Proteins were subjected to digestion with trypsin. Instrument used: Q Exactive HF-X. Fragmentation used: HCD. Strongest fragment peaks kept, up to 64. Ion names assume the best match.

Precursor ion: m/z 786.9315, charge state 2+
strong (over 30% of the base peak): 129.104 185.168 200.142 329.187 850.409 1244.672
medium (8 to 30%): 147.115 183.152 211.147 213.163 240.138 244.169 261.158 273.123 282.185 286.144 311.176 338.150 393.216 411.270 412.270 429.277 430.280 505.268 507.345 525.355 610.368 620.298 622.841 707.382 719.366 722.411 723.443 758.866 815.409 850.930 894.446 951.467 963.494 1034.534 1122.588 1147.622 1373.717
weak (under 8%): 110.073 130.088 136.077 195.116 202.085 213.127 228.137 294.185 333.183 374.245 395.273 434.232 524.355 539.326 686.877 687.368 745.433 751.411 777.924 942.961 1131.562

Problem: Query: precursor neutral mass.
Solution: Using (m/z − 1.00728) × 2, the mass is 1571.848 Da.

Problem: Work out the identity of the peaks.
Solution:
* 147.115 = y1
* 333.183 = y3
* 434.232 = y4
* 505.268 = y5
* 620.298 = y6
* 719.366 = y7
* 850.409 = y8
* 963.494 = y9
* 1034.534 = y10
* 1147.622 = y11
* 1244.672 = y12
* 622.841 = y12(2+)
* 1373.717 = y13
* 687.368 = y13(2+)
* 751.411 = y14(2+)
* 200.142 = b2
* 329.187 = b3
* 539.326 = b5
* 610.368 = b6
* 723.443 = b7
* 129.104 = y1-18
* 130.088 = y1-17
* 311.176 = b3-18
* 777.924 = precursor-18(2+)
* 183.152 = int(PL-28)
* 211.147 = int(PL)
* 282.185 = int(PLA)
* 286.144 = int(VDA)
* 395.273 = int(PLAI)

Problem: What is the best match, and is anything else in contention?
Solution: AKEPLAIMVDATGEK
ID confidence: 99%

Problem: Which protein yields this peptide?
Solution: Metal-dependent carboxypeptidase (ypwA, A0A2X0QIF6, Brochothrix thermosphacta), residues 467 to 481; the same sequence is also encoded elsewhere (other genes: 1).

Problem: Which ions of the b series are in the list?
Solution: b2, b3, b5, b6 and b7.